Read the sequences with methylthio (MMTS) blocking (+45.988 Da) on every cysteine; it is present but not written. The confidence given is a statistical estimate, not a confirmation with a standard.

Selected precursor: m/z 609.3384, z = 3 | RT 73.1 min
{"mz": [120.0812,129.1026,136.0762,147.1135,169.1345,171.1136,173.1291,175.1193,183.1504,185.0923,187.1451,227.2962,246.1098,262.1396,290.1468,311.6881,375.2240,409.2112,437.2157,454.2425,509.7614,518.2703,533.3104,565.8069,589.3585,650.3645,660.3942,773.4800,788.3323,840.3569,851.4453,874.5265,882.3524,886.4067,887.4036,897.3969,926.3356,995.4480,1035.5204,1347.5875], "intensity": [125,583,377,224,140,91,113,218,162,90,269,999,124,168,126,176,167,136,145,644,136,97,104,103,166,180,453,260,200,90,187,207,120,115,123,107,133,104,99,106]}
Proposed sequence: KGGPNPVSNTTLATILDK
Conf.: 99%
Chemical formula: C79H136N22O27
Calculated mass: 1824.9945 Da
Precursor mass error: -0.6 ppm
Explained intensity: 44%
Bond coverage: 10 of 17
Precursor neutral mass: 1824.993 Da
Labelled peaks: y1+ at 147.1135, y2+ at 262.1396, y3+ at 375.2240, y5+ at 589.3585, y6+ at 660.3942, y7+ at 773.4800, y8+ at 874.5265, b5+ at 454.2425, b7+ at 650.3645, b9+ at 851.4453, y1-H2O+ at 129.1026, b5-NH3+ at 437.2157, b11-H2O+ at 1035.5204, b11-H2O++ at 518.2703

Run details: organism=Arabidopsis thaliana. Conditions of this sample: strain: Col-0; material: seedlings, 7-day-old; extract: streptavidin pull-down of biotinylated proteins, on-bead trypsin digest. Enzyme: trypsin. Data were collected with HCD fragmentation on Orbitrap Exploris 480.